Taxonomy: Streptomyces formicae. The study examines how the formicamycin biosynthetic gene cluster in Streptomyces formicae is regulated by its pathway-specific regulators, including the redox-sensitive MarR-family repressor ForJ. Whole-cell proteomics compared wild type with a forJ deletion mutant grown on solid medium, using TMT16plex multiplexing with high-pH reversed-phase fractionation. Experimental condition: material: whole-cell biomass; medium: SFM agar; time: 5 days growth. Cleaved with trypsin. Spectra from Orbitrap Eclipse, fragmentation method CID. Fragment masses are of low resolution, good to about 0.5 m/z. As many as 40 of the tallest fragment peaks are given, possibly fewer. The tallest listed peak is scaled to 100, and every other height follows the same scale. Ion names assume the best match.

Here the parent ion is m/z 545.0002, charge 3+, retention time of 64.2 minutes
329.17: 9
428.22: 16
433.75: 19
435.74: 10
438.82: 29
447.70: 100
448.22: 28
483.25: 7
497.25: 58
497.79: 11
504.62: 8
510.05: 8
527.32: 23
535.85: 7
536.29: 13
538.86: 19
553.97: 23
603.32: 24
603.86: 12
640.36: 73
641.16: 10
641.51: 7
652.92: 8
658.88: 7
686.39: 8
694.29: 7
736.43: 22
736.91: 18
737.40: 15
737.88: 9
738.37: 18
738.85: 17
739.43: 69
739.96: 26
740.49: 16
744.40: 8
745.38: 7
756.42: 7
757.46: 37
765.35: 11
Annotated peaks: 329.17 = y3 | 428.22 = y4 | 438.82 = y8^2+ or b7-H2O^2+ | 447.70 = b7^2+ | 497.25 = b8^2+ | 527.32 = y5 | 553.97 = b9^2+ | 603.32 = b10^2+ | 640.36 = y6 | 641.16 = y6 M+1 | 652.92 = b11^2+ | 686.39 = b5 | 739.43 = y7 | 757.46 = b6
Best match: [+304.2071]-LGPGGAHVLVVGPR
Match probability: 99%
PTMs: a TMTpro tag on the N-terminus
Monoisotopic mass: 1631.9796 Da
Precursor mass error: -0.5 ppm
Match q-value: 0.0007
Residues the ladder does not order: L1-G5, G12-R14